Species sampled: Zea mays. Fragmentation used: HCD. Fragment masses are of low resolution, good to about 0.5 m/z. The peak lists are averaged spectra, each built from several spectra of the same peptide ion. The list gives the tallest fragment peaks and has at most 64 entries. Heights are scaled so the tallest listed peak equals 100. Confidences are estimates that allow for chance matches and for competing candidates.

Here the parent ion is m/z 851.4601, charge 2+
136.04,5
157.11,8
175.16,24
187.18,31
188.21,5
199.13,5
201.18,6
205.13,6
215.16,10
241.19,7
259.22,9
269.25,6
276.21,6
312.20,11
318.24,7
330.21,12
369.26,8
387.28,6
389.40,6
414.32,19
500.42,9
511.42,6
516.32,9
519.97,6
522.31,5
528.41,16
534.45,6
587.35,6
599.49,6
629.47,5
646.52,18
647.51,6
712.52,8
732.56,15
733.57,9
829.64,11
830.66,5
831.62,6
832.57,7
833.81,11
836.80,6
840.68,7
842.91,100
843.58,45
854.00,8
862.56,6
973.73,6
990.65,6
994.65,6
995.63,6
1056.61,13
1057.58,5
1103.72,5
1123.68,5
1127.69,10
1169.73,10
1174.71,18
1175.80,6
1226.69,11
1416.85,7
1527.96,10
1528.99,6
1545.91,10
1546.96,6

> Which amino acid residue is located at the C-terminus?
R (arginine).

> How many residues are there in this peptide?
15 residues long.

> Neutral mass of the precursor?
Taking the proton mass 1.00728 off the m/z and then multiplying by 2 gives 1700.906 Da.

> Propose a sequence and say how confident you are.
1) RELEALQSEAVSLTR (99%)

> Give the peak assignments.
prec-H2O²⁺: 842.91
y1: 175.16
y11: 1174.71
y6: 646.52
b4: 528.41
b9: 1056.61
b11: 1226.69
y14: 1545.91
b10: 1127.69
b14: 1527.96
a4: 500.42
y2-NH3: 259.22
b6: 712.52
y1-H2O: 157.11
b7: 840.68
y13: 1416.85
y14 13C: 1546.96
y11 13C: 1175.80
y6 13C: 647.51
b2-NH3: 269.25
y8: 862.56
y2: 276.21
b14 13C: 1528.99
y9: 990.65
b4-NH3: 511.42
y3: 389.40
b5: 599.49
y6-NH3: 629.47
b9 13C: 1057.58
y10: 1103.72

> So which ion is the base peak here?
m/z 842.91 is assigned as prec-H2O²⁺, that is, the whole peptide after loss of water.